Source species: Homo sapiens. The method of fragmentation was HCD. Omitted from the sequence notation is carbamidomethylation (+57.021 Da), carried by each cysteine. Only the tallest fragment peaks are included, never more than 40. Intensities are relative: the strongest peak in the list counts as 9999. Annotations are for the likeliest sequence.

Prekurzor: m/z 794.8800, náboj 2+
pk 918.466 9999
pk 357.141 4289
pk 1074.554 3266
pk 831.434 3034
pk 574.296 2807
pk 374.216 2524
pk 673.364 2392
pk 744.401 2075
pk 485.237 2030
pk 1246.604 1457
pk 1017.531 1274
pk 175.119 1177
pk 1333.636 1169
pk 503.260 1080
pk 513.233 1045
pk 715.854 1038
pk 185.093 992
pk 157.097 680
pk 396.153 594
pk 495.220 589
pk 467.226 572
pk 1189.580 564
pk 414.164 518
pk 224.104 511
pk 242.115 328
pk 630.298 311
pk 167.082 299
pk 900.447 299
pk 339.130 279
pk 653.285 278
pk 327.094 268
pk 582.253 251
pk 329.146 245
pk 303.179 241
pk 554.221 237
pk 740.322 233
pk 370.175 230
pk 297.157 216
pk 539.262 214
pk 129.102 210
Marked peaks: 175.119: y1 +R; 303.179: y2 +Q; 374.216: y3 +A; 503.260: y4 +E; 574.296: y5 +A; 673.364: y6 +V; 744.401: y7 +A; 831.434: y8 +S; 918.466: y9 +S; 1017.531: y10 +V; 1074.554: y11 +G; 1189.580: y12 +D; 1246.604: y13 +G; 1333.636: y14 +S; 715.854: y15^2 +P; 900.447: y9-H2O; 554.221: b7-H2O; 653.285: b8-H2O; 740.322: b9-H2O; 129.102: int. GV-CO; 157.097: int. GV; 167.082: int. PS-H2O; 185.093: int. PS; 224.104: int. PSG-H2O; 242.115: int. PSG; 329.146: int. EAQ; 357.141: int. PSGD; 414.164: int. PSGDG; 513.233: int. PSGDGV
Suggested sequence: SAPSGDGVSSAVAEAQR
Confidence: very high
Mods: none; Chemical formula: C63H105N21O27; Intensity explained: 89%; Bonds covered: 15 of 16; Protein match: Eukaryotic peptide chain release factor GTP-binding subunit ERF3B (GSPT2, Q8IYD1); Organism: Homo sapiens; Observed mass: 1587.745 Da